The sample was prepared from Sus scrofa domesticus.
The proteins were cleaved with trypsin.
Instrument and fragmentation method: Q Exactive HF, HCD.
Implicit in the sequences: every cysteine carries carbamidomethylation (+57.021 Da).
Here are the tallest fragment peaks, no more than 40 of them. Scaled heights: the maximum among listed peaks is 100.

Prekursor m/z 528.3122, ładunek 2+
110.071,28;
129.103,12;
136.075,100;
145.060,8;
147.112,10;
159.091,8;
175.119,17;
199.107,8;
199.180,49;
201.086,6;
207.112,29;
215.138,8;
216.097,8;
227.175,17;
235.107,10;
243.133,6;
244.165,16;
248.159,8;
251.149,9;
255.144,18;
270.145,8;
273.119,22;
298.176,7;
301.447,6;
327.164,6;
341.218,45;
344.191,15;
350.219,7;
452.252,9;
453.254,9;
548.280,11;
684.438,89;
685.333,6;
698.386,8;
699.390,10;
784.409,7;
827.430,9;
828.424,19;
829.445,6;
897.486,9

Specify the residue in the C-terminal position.
It is arginine (R).

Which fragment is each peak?
175.12: y1, 684.44: y6, 145.06: b2, 216.10: b3, 273.12: b4, 298.18: internal VPT

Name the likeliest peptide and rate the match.
* SGAGVPTVVLR	almost certain